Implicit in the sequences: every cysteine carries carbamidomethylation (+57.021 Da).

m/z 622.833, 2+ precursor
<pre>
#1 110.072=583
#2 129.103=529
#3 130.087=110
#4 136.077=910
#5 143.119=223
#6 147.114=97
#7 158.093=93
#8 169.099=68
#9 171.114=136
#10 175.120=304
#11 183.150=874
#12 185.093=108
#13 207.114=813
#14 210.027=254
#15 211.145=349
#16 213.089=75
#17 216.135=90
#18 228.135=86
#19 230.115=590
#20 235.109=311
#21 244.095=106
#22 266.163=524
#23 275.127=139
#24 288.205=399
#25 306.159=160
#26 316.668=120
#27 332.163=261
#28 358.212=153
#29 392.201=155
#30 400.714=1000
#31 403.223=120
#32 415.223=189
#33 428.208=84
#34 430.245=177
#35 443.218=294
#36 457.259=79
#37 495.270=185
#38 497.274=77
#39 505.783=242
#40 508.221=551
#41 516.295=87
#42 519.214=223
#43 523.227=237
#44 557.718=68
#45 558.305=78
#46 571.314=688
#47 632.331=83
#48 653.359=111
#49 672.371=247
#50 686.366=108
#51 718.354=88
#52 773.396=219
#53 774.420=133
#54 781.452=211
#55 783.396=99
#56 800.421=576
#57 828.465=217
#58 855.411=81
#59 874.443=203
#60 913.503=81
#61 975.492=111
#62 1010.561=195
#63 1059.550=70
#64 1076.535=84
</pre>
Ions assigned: y(2) +PN at 230.115, y(3) +K at 358.212, y(4) +H at 495.270, y(5) +H at 632.331, y(5)++ at 316.668, y(7) +PA at 800.421, y(7)++ at 400.714, y(8) +L at 913.503, y(8)++ at 457.259, y(9) +P at 1010.561, y(9)++ at 505.783, b(2) +AY at 235.109, b(3) +P at 332.163, y(2)-NH3 at 213.089, y(7)-NH3 at 783.396, y(7)-NH3++ at 392.201, y(9)-NH3++ at 497.274, a(2) at 207.114, internal PA at 169.099, internal PL-CO at 183.150, internal PL at 211.145, internal HK at 266.163, internal HH at 275.127, internal PAH at 306.159, internal HHK at 403.223, internal PAHH at 443.218, internal PLPAH at 516.295, internal PAHHK at 571.314, internal PLPAHH at 653.359, imm(H) at 110.072, imm(Y) at 136.077
Peptide: AYPLPAHHKPN
Est. probability: 99%
Also possible: none in contention
Chemical formula: C58H85N17O14 | Bond coverage: 7 of 10 | Source protein: NADH dehydrogenase [ubiquinone] 1 alpha subcomplex subunit (CAALFM_C302190CA, Q5AJG7) | Precursor neutral mass: 1243.651 Da | Cleavage: one end was not made by the enzyme

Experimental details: The sample derives from Candida albicans. Recorded for this sample: material: isolated mitochondria; extract: FASP trypsin digest. The proteins had been digested by trypsin. Which instrument and fragmentation? LTQ Orbitrap Elite and HCD.